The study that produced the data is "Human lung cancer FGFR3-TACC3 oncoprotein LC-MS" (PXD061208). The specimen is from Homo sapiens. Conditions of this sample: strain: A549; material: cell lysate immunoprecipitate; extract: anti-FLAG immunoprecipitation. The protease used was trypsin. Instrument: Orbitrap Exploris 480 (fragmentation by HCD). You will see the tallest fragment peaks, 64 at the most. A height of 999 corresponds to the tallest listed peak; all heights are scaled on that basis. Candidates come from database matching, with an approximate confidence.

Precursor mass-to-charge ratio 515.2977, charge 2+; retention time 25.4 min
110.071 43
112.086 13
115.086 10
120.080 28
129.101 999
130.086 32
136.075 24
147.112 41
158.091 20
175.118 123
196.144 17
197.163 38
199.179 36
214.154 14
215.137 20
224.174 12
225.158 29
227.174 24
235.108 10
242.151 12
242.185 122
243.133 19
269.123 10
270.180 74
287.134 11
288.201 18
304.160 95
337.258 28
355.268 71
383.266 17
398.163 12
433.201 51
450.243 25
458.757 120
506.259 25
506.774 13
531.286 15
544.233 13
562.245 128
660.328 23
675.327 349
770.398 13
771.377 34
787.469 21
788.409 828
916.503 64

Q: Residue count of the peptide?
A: A total of 8 residues.

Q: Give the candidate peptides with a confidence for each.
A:
* LKLLEEER - 0.99

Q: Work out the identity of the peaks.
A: [(175.118, "y1"), (304.160, "y2"), (433.201, "y3"), (562.245, "y4"), (675.327, "y5"), (788.409, "y6"), (916.503, "y7"), (458.757, "y7^2+"), (242.185, "b2"), (355.268, "b3"), (158.091, "y1-NH3"), (287.134, "y2-NH3"), (544.233, "y4-H2O"), (770.398, "y6-H2O"), (771.377, "y6-NH3"), (450.243, "y7-NH3^2+"), (224.174, "b2-H2O"), (225.158, "b2-NH3"), (337.258, "b3-H2O"), (199.179, "LL-CO internal"), (215.137, "LE-CO internal"), (227.174, "LL internal"), (243.133, "LE internal"), (112.086, "Imm-R-NH3")]

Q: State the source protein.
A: ATP-binding cassette sub-family F member 1 (ABCF1, Q8NE71), residues 388 to 395.